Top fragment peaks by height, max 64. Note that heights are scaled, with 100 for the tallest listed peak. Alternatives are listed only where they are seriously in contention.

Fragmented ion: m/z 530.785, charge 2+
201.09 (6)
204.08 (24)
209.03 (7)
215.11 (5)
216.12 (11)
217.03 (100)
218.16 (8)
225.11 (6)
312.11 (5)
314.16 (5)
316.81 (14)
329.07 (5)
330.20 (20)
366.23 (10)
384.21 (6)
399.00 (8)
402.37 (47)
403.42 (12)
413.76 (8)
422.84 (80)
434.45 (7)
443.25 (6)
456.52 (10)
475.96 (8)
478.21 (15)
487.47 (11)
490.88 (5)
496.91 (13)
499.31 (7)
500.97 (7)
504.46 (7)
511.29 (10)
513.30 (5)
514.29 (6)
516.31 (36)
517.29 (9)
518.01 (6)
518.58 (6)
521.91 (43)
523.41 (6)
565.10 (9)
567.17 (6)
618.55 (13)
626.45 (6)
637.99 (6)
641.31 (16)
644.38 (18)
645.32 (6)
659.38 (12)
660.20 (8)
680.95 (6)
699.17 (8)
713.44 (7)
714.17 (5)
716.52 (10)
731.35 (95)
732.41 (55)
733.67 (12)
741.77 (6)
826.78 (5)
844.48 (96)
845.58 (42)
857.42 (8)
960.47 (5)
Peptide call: SELSKNPTGK, probability 99%
Formula: C44H77N13O17
Intensity explained: 72%
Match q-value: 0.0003
Fragment ions:
201.09 (6) = ?
204.08 (24) = y2
209.03 (7) = ?
215.11 (5) = ?
216.12 (11) = ?
217.03 (100) = b2
218.16 (8) = ?
225.11 (6) = ?
312.11 (5) = b3-H2O
314.16 (5) = ?
316.81 (14) = ?
329.07 (5) = ?
330.20 (20) = b3
366.23 (10) = y7 2+
384.21 (6) = y4-H2O
399.00 (8) = ?
402.37 (47) = y4
403.42 (12) = y4 isotope
413.76 (8) = ?
422.84 (80) = y8 2+
434.45 (7) = ?
443.25 (6) = ?
456.52 (10) = ?
475.96 (8) = ?
478.21 (15) = ?
487.47 (11) = y9 2+
490.88 (5) = ?
496.91 (13) = ?
499.31 (7) = y5-NH3
500.97 (7) = ?
504.46 (7) = ?
511.29 (10) = ?
513.30 (5) = ?
514.29 (6) = ?
516.31 (36) = y5
517.29 (9) = y5 isotope
518.01 (6) = ?
518.58 (6) = ?
521.91 (43) = precursor-H2O 2+
523.41 (6) = ?
565.10 (9) = ?
567.17 (6) = ?
618.55 (13) = ?
626.45 (6) = y6-H2O
637.99 (6) = ?
641.31 (16) = b6-H2O
644.38 (18) = y6
645.32 (6) = y6 isotope
659.38 (12) = b6
660.20 (8) = ?
680.95 (6) = ?
699.17 (8) = ?
713.44 (7) = y7-H2O
714.17 (5) = ?
716.52 (10) = ?
731.35 (95) = y7
732.41 (55) = y7 isotope
733.67 (12) = ?
741.77 (6) = ?
826.78 (5) = ?
844.48 (96) = y8
845.58 (42) = y8 isotope
857.42 (8) = b8
960.47 (5) = ?

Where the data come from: This one is from Arabidopsis thaliana. Conditions of this sample: genotype: DCS5 overexpression (YFP tag); treatment: immunoprecipitation bait DCS5 (YFP tag). The enzyme used for digestion was trypsin. MS2 spectra: HCD, acquired on Orbitrap Fusion. Expect fragment mass errors of up to 0.5 m/z.